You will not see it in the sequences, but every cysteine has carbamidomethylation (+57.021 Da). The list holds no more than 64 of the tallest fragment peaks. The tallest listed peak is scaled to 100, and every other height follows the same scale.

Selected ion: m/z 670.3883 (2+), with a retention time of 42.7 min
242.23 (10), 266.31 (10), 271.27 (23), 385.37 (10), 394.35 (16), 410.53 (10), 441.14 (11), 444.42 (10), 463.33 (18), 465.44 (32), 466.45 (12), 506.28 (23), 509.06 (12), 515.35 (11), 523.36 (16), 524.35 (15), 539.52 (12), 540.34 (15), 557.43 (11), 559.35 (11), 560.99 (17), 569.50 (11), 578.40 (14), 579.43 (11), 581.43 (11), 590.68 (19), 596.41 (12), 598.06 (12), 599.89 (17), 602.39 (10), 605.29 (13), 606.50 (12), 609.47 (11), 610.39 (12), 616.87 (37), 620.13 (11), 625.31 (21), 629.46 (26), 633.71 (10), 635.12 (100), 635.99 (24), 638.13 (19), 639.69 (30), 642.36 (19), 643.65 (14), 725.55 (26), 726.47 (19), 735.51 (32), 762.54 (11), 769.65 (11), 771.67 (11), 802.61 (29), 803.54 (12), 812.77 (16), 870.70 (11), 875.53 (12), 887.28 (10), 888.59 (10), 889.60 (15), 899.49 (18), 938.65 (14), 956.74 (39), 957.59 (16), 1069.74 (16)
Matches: {"AAQLGSSFIAQLK(+6)": 0.99}
Monoisotopic mass: 1338.7603 Da
Explained intensity: 32%
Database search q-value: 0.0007
Protein match: Ornithine aminotransferase (CAR2, P07991)
Protein positions: 329-341
Protein's organism: Saccharomyces cerevisiae
Matched peaks: y2+ 266.31 | y3+ 394.35 | y4+ 465.44 | y5+ 578.40 | y6+ 725.55 | y8+ 899.49 | y9+ 956.74 | y10+ 1069.74 | y12++ 635.12 | b3+ 271.27 | b8+ 762.54 | b9+ 875.53 | y9-H2O+ 938.65 | y4+ isotope 466.45 | y9+ isotope 957.59

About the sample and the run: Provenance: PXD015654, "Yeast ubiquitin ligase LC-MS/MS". The sample was sourced from Saccharomyces cerevisiae. SILAC light/heavy Lys/Arg cultures mixed 1:1, glass-bead lysis under denaturing conditions, Ni-NTA enrichment of ubiquitin conjugates, 10% SDS-PAGE gel slices, in-gel trypsin digestion; LC-MS/MS on LTQ Orbitrap Velos. Sample details: material: cells; medium: synthetic complete medium (SILAC light/heavy); time: early logarithmic phase. Peptides were produced with trypsin as the protease. The instrument in this experiment was LTQ Orbitrap Velos; ions were fragmented by CID. Low-resolution MS/MS; allow 0.5 m/z on fragment masses.